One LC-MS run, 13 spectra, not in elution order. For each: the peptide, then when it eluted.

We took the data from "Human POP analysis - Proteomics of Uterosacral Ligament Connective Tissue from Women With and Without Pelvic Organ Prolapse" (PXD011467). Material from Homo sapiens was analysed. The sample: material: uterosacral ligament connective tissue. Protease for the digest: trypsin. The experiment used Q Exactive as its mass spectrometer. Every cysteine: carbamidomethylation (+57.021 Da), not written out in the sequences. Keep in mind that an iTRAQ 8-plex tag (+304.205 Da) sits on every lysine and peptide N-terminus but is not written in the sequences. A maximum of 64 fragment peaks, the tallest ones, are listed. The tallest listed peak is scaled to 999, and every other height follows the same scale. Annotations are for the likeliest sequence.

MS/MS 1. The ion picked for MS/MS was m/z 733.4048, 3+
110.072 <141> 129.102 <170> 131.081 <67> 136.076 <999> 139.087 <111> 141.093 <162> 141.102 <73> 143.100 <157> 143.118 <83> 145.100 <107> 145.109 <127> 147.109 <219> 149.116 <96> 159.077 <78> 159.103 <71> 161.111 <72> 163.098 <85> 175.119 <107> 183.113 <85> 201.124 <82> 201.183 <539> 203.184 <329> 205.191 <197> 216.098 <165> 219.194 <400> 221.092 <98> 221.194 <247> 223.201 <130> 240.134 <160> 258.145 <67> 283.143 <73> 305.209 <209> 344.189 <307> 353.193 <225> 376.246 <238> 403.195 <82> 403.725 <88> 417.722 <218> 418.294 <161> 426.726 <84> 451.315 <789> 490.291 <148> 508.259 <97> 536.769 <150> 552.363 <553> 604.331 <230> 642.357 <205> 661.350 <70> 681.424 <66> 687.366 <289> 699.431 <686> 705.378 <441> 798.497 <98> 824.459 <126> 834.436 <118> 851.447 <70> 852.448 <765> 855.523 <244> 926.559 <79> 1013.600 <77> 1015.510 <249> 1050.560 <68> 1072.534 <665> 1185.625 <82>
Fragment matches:
- y1 +K, 451.315
- y2 +T, 552.363
- y3 +F, 699.431
- y4 +V, 798.497
- y5 +G, 855.523
- y6 +A, 926.559
- y7 +S, 1013.600
- b1 +A, 376.246
- b2 +N, 490.291
- b3 +N, 604.331
- b4 +T, 705.378
- b5 +F, 852.448
- b6 +Y, 1015.510
- b7 +G, 1072.534
- b8 +L, 1185.625
- y3-H2O, 681.424
- b4-H2O, 687.366
- b5-H2O, 834.436
- internal SA-CO, 131.081
- internal SA, 159.077
- internal LS-H2O, 183.113
- internal LS, 201.124
- internal NT, 216.098
- internal YG, 221.092
- internal GLS-H2O, 240.134
- internal GLS, 258.145
- immonium Y, 136.076
- intact tag, 305.209
Assignment: ANNTFYGLSAGVFTK (almost certain)
RT: 61.1 min

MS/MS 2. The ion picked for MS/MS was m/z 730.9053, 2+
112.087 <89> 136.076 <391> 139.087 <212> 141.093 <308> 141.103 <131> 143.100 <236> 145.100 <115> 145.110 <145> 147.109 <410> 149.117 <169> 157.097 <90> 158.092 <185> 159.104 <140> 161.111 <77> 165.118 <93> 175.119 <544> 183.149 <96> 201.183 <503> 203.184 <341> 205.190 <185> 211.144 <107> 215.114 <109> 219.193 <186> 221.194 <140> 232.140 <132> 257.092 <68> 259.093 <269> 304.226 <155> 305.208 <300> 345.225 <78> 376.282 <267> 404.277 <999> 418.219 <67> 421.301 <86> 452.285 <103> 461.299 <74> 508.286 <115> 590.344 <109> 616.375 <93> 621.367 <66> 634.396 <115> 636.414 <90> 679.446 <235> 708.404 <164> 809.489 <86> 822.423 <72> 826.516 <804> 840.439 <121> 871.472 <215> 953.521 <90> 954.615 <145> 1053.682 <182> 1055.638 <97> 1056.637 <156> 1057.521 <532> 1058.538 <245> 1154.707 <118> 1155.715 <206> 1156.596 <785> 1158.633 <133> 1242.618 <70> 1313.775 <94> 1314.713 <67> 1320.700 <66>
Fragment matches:
- y1 +R, 175.119
- y2 +G, 232.140
- y3 +I, 345.225
- y4 +Y, 508.286
- y5 +L, 621.367
- y6 +S, 708.404
- y7 +Y, 871.472
- y9 +GE, 1057.521
- b1 +V, 404.277
- b2 +G, 461.299
- b3 +E, 590.344
- b5 +YS, 840.439
- b6 +L, 953.521
- y1-NH3, 158.092
- y2-NH3, 215.114
- b5-H2O, 822.423
- a1, 376.282
- immonium R-NH3, 112.087
- immonium Y, 136.076
Assignment: VGEYSLYIGR (almost certain)
RT: 50.5 min

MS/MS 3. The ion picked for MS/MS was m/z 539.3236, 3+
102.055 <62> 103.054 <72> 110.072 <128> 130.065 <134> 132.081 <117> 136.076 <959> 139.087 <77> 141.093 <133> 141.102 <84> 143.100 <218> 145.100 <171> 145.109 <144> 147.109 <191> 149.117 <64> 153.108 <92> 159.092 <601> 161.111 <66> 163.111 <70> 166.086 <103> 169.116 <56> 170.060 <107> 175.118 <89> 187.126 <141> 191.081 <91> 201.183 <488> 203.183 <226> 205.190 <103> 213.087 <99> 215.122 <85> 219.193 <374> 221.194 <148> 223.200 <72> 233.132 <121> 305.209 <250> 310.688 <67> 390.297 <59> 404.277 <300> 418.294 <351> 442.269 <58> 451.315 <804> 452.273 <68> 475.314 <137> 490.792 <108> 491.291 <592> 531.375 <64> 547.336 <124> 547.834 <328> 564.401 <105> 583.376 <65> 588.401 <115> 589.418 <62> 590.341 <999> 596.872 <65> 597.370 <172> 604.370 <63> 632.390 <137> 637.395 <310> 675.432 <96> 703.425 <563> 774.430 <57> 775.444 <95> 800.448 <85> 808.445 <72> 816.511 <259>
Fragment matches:
- y1 +K, 451.315
- y2 +W, 637.395
- y3 +Y, 800.448
- b1 +V, 404.277
- b2 +A, 475.314
- b3 +D, 590.341
- b4 +L, 703.425
- b5 +L, 816.511
- y2-NH3^2, 310.688
- a4, 675.432
- immonium Y, 136.076
- immonium W, 159.092
- intact tag, 305.209
Assignment: VADLLYWK (almost certain)
RT: 71.9 min

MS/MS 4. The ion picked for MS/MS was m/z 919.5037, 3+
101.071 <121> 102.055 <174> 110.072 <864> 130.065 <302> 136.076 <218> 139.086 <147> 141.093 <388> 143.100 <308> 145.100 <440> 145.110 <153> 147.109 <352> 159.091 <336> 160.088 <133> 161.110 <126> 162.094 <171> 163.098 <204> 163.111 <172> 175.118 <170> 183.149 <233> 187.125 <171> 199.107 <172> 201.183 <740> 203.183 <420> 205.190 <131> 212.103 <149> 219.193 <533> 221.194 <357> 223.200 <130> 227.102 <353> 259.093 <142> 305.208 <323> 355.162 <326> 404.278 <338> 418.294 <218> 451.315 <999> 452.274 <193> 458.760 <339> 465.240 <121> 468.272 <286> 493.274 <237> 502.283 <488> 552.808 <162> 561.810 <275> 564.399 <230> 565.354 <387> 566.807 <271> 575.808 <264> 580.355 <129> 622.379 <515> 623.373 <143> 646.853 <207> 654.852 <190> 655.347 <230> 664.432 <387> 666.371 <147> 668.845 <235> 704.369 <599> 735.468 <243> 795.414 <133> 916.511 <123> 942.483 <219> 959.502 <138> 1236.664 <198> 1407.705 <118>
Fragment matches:
- y1 +K, 451.315
- y3 +GN, 622.379
- y4 +L, 735.468
- y8, 1236.664
- b1 +F, 452.274
- b2 +L, 565.354
- b3 +V, 664.432
- b5 +HD, 916.511
- b5^2, 458.760
- b6^2 +S, 502.283
- b7^2 +F, 575.808
- b8^2 +W, 668.845
- b9 +A, 1407.705
- b9^2, 704.369
- y7-NH3^2, 561.810
- y9-H2O^2, 666.371
- y11-NH3^2, 795.414
- b6-H2O^2, 493.274
- b7-H2O^2, 566.807
- internal LVHD, 465.240
- immonium Q, 101.071
- immonium E, 102.055
- immonium H, 110.072
- immonium W, 159.091
- intact tag, 305.208
Assignment: FLVHDSFWALPEQFLGNK (almost certain)
RT: 87.4 min

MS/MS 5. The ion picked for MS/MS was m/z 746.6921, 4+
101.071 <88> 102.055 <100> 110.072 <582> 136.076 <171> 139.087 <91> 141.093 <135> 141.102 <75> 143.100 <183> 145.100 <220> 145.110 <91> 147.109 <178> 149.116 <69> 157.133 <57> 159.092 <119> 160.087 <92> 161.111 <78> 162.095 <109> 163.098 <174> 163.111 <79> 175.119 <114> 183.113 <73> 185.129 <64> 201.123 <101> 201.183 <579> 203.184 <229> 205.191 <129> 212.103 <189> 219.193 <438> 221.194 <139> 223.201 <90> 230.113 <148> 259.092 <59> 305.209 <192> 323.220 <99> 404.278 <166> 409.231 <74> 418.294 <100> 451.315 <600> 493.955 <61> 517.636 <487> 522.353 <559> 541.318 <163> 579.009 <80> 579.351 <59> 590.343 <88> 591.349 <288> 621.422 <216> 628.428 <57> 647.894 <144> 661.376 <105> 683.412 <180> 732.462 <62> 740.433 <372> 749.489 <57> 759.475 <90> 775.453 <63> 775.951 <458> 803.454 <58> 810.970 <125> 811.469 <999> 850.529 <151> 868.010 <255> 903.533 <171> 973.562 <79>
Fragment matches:
- y1 +K, 451.315
- y2 +A, 522.353
- y3 +V, 621.422
- y4 +Q, 749.489
- y5 +T, 850.529
- b5^2, 591.349
- b6^2 +I, 647.894
- b7^2 +A, 683.412
- b8^2 +N, 740.433
- b9^2 +A, 775.951
- b10^2 +A, 811.469
- b11^2 +L, 868.010
- b12^2 +A, 903.533
- y4-NH3, 732.462
- b14-H2O^2, 973.562
- internal AAS-H2O, 212.103
- internal AAS, 230.113
- immonium Q, 101.071
- immonium E, 102.055
- intact tag, 305.209
Assignment: SKLEDIANAALAASAVTQVAK (almost certain)
RT: 72.0 min

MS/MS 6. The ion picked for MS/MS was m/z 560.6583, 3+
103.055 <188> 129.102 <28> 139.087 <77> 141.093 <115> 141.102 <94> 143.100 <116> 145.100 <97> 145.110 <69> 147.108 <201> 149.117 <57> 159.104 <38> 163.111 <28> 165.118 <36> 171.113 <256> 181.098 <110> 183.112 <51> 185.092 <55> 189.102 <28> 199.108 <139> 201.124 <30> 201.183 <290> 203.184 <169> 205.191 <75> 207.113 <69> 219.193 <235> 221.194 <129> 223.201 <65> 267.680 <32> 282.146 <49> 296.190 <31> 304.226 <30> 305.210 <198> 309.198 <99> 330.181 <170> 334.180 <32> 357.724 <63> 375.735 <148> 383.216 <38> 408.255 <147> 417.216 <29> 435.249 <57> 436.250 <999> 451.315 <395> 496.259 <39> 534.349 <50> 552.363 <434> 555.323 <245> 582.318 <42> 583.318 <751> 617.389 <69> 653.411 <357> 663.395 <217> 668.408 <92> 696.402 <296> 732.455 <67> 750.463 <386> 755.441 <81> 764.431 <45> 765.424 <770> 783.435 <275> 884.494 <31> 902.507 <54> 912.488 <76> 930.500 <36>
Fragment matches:
- y1 +K, 451.315
- y2 +T, 552.363
- y3 +T, 653.411
- y4 +P, 750.463
- y4^2, 375.735
- b1 +M, 436.250
- b2 +F, 583.318
- b3 +L, 696.402
- b4 +S, 783.435
- b5 +F, 930.500
- y2-H2O, 534.349
- y2-H2O^2, 267.680
- y4-H2O, 732.455
- b4-H2O, 765.424
- b5-H2O, 912.488
- a1, 408.255
- a2, 555.323
- a3, 668.408
- a4, 755.441
- a5, 902.507
- internal PT-CO, 171.113
- internal PT-H2O, 181.098
- internal LS-H2O, 183.112
- internal PT, 199.108
- internal LS, 201.124
- intact tag, 305.210
Assignment: MFLSFPTTK (almost certain)
RT: 59.0 min

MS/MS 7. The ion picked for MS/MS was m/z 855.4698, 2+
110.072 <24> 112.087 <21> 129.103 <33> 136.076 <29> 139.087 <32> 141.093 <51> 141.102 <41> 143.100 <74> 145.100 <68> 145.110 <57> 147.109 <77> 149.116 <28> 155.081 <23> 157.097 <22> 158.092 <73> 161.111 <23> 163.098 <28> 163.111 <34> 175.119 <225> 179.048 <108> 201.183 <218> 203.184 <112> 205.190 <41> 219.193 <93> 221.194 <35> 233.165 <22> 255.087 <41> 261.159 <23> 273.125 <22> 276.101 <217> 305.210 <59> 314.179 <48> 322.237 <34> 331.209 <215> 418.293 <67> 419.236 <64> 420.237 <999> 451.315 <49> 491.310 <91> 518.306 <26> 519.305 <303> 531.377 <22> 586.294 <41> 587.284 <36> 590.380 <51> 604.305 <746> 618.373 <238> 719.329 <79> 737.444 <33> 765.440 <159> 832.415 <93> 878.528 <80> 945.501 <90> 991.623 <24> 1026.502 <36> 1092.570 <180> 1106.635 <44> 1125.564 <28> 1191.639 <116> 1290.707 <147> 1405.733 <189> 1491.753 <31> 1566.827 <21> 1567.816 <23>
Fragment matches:
- y1 +R, 175.119
- y3 +GV, 331.209
- y6 +GSE, 604.305
- y7 +D, 719.329
- y8 +L, 832.415
- y9 +L, 945.501
- y10 +F, 1092.570
- y11 +V, 1191.639
- y12 +V, 1290.707
- b1 +D, 420.237
- b2 +V, 519.305
- b3 +V, 618.373
- b4 +F, 765.440
- b5 +L, 878.528
- b6 +L, 991.623
- b7 +D, 1106.635
- y1-NH3, 158.092
- y3-NH3, 314.179
- y6-H2O, 586.294
- y6-NH3, 587.284
- a2, 491.310
- a3, 590.380
- internal GV-CO, 129.103
- internal GV, 157.097
- internal FL-CO, 233.165
- internal FL, 261.159
- immonium R-NH3, 112.087
- intact tag, 305.210
Assignment: DVVFLLDGSEGVR (almost certain)
RT: 63.9 min

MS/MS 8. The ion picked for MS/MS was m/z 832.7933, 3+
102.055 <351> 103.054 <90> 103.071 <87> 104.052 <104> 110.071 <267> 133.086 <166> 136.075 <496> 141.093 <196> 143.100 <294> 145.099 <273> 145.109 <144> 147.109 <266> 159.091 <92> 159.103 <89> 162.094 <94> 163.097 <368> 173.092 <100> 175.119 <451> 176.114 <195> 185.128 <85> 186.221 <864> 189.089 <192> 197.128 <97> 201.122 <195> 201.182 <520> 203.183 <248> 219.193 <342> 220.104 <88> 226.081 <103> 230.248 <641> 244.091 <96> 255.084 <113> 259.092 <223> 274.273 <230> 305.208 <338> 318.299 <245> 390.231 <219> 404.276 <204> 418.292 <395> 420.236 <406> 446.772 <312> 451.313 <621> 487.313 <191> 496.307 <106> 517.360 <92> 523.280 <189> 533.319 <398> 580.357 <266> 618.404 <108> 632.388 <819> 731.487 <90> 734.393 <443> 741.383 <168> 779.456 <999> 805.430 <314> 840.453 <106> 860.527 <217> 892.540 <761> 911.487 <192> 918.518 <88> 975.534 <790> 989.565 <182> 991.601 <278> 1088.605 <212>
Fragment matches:
- y1 +R, 175.119
- y6, 734.393
- y7 +A, 805.430
- y8 +L, 918.518
- y9 +G, 975.534
- y10 +L, 1088.605
- b1 +D, 420.236
- b2 +I, 533.319
- b3 +V, 632.388
- b4 +F, 779.456
- b5 +L, 892.540
- b6 +V, 991.601
Assignment: DIVFLVDGSSALGLANFNAIR (almost certain)
RT: 105.7 min

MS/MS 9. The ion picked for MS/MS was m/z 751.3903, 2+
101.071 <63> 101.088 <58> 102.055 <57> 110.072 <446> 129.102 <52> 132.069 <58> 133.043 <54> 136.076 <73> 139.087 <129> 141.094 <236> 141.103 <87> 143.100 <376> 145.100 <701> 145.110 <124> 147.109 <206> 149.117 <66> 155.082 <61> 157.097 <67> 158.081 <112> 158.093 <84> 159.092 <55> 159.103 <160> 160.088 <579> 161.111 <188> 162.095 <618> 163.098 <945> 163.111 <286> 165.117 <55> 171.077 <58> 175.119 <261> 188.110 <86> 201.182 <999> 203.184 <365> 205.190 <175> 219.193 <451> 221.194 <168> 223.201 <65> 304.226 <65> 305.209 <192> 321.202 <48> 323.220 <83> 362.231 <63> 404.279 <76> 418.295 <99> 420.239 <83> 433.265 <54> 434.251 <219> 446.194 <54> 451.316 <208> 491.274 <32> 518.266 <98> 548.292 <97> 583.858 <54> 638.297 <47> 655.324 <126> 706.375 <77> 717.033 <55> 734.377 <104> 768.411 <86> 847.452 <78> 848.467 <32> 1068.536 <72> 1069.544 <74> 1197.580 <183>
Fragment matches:
- y1 +R, 175.119
- y4 +SQQ, 518.266
- y5 +H, 655.324
- y6 +L, 768.411
- y8 +NW, 1068.536
- b1 +E, 434.251
- b2 +N, 548.292
- b3 +W, 734.377
- b4 +L, 847.452
- y1-NH3, 158.093
- y5-NH3, 638.297
- a3, 706.375
- immonium Q, 101.071
- immonium E, 102.055
- immonium H, 110.072
- immonium W, 159.092
- intact tag, 305.209
- y8 13C, 1069.544
Assignment: ENWLHSQQR (almost certain)
RT: 29.8 min

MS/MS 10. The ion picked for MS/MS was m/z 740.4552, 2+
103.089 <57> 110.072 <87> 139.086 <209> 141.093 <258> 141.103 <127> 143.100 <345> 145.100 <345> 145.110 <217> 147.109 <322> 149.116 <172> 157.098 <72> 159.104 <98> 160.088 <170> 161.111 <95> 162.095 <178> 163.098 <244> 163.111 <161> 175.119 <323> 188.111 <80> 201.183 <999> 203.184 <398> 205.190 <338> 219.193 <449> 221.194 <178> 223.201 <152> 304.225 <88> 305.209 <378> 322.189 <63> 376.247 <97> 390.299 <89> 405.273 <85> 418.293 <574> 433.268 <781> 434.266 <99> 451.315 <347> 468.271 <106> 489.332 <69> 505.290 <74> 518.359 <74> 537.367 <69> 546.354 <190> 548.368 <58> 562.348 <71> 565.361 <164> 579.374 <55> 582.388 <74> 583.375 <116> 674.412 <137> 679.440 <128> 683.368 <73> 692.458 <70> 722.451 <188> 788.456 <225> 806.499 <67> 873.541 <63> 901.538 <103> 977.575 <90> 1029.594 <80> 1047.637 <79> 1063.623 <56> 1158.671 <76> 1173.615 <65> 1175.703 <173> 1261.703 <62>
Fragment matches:
- y1 +K, 451.315
- y2 +Q, 579.374
- y3 +L, 692.458
- y4 +N, 806.499
- y6 +IQ, 1047.637
- b1 +Q, 433.268
- b2 +I, 546.354
- b3 +Q, 674.412
- b4 +N, 788.456
- b5 +L, 901.538
- b6 +Q, 1029.594
- y2-NH3, 562.348
- a1, 405.273
- a2, 518.359
- a5, 873.541
- intact tag, 305.209
Assignment: QIQNLQK (almost certain)
RT: 26.5 min

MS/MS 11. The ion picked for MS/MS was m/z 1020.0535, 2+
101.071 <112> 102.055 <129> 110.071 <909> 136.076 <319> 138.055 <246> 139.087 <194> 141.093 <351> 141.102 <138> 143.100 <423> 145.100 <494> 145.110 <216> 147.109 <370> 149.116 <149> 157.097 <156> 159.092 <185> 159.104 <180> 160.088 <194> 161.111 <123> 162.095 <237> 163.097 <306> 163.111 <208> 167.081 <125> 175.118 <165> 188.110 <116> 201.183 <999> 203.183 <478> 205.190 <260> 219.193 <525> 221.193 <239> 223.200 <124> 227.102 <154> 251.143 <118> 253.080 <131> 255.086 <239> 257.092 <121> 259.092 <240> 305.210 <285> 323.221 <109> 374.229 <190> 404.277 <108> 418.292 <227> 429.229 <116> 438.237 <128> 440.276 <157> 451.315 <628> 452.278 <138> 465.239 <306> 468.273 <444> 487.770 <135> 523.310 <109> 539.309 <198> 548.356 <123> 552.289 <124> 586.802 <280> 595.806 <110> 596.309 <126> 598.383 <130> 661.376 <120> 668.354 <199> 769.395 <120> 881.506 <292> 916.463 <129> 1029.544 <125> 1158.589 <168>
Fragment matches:
- y1 +K, 451.315
- y2 +F, 598.383
- y4 +PW, 881.506
- b1 +Y, 468.273
- b2 +A, 539.309
- b3 +E, 668.354
- b4 +T, 769.395
- b5 +F, 916.463
- b6 +L, 1029.544
- b7 +E, 1158.589
- a1, 440.276
- immonium E, 102.055
- immonium Y, 136.076
- immonium W, 159.092
- intact tag, 305.210
Assignment: YAETFLEPWFK (almost certain)
RT: 81.6 min

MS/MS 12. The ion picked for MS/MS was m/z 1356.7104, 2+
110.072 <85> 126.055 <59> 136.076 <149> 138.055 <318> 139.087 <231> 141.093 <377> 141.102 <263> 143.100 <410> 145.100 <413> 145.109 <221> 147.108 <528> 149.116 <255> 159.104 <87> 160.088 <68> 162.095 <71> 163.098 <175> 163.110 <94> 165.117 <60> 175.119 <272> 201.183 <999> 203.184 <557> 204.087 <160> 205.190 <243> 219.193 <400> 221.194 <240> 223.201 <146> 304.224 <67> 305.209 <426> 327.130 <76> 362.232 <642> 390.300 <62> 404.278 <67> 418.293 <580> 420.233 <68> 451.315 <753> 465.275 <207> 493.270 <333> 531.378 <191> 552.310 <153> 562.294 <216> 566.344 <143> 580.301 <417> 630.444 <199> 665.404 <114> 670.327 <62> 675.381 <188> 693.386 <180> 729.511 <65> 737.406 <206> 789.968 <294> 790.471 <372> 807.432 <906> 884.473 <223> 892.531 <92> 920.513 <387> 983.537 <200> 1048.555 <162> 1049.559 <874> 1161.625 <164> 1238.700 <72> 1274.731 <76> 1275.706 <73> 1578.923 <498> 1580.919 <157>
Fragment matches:
- y1 +K, 451.315
- y2 +D, 566.344
- y4 +GN, 737.406
- y5 +F, 884.473
- y6 +V, 983.537
- y9 +GVV, 1238.700
- b1 +G, 362.232
- b2 +M, 493.270
- b3 +S, 580.301
- b4 +L, 693.386
- b5 +N, 807.432
- b6 +L, 920.513
- b7 +E, 1049.559
- b3-H2O, 562.294
- b4-H2O, 675.381
- a2, 465.275
- a3, 552.310
- internal PDN, 327.130
- intact tag, 305.209
Assignment: GMSLNLEPDNVGVVVFGNDK (highly likely)
RT: 68.2 min

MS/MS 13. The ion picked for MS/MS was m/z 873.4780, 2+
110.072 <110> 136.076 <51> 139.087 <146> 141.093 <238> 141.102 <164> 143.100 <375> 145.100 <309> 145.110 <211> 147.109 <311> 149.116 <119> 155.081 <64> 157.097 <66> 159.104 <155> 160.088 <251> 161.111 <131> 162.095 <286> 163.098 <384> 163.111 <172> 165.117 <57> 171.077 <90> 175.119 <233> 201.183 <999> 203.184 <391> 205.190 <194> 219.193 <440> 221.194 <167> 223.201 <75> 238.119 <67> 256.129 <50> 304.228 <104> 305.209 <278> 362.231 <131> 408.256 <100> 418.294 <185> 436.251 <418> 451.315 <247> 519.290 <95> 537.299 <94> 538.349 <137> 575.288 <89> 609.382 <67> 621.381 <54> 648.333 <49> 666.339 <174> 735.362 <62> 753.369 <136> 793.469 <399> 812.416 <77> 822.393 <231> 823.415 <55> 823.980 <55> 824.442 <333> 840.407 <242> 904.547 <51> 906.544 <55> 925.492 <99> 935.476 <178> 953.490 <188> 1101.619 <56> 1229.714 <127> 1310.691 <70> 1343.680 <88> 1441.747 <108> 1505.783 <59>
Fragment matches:
- y1 +K, 451.315
- y2 +S, 538.349
- y3 +A, 609.382
- y5 +PS, 793.469
- y6 +L, 906.544
- y10, 1310.691
- b1 +M, 436.251
- b2 +T, 537.299
- b3 +E, 666.339
- b4 +S, 753.369
- b5 +S, 840.407
- b6 +L, 953.490
- b2-H2O, 519.290
- b3-H2O, 648.333
- b4-H2O, 735.362
- b5-H2O, 822.393
- b6-H2O, 935.476
- a1, 408.256
- a6, 925.492
- internal PSA-H2O, 238.119
- internal PSA, 256.129
- intact tag, 305.209
Assignment: MTESSLPSASK (almost certain)
RT: 33.6 min